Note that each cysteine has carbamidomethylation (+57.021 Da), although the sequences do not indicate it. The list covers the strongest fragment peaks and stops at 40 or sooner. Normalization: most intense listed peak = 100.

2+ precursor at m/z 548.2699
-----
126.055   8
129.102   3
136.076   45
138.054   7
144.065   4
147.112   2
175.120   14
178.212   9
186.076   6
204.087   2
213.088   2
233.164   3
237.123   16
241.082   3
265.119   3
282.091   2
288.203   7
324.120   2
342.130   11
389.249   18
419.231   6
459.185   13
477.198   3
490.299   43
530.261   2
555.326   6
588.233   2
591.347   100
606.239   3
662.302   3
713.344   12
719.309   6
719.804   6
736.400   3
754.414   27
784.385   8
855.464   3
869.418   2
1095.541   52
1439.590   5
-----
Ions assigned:
* 136.08 = immonium Y
* 175.12 = y1
* 213.09 = a2
* 237.12 = internal TY-CO
* 241.08 = b2
* 265.12 = internal TY
* 288.20 = y2
* 324.12 = b3-H2O
* 342.13 = b3
* 389.25 = y3
* 419.23 = y7-H2O^2
* 490.30 = y4
* 588.23 = b5-H2O
* 591.35 = y5
* 606.24 = b5
* 736.40 = y6-H2O
* 754.41 = y6
* 855.46 = y7
Best match: [Gln->pyro-Glu]-QETYTTTIR (0.99)
Molecular formula: C47H74N12O18 | Calculated monoisotopic mass: 1094.5244 Da | Precursor mass error: +0.8 ppm | Backbone bonds with an ion: 7 of 8 | Protein match: LOW QUALITY PROTEIN: protein draper-like (LOC113500799, A0A7E5WA27) | Protein positions: 28-36 | Residues the ladder does not order: Q1-E2

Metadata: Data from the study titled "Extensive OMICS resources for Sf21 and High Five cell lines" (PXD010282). The study covers Spodoptera frugiperda and Trichoplusia ni. Sample conditions: strain: High Five; material: cells; extract: tryptic peptides, high pH reversed-phase prefractionated; method: MaxQuant Andromeda peak list, HCD FTMS. Cleaved with trypsin. Note that fragments of known charge are reported as if singly charged.